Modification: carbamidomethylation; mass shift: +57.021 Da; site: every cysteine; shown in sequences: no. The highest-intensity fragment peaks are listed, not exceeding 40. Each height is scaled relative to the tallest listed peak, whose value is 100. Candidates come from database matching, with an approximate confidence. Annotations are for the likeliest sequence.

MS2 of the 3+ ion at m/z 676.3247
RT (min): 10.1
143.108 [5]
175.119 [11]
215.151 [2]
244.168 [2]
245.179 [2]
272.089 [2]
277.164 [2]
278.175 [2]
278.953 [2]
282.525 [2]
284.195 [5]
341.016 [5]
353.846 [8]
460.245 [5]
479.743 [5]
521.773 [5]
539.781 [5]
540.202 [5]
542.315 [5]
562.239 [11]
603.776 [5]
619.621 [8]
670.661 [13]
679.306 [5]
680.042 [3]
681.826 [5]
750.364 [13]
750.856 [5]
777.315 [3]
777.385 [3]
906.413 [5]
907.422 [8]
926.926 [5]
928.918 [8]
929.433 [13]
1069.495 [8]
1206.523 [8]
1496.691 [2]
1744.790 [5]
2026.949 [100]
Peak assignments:
175.119  y1
284.195  b3
460.245  y4
479.743  b8^2
603.776  y10^2
619.621  y15^3
670.661  parent-17^3
681.826  y11^2
750.364  y12^2
906.413  y8
926.926  b16^2
928.918  y15^2
1069.495  y9
1206.523  y10
2026.949  parent
Interpretation: GLIEDHRHYTESEVADR (0.99)
PTMs: none | Monoisotopic mass: 2025.9504 Da | Mass error: +0.9 ppm | Cleavages seen: 9 of 16 | Neutral mass: 2025.952 Da

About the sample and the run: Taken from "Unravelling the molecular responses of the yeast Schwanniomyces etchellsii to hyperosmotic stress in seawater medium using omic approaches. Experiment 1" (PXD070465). Recorded for this sample: organism: Schwanniomyces etchellsii; strain: CECT 11406; material: yeast cells. Enzymatic digestion was performed using trypsin. Measurements were performed with TripleTOF 6600+ as the instrument.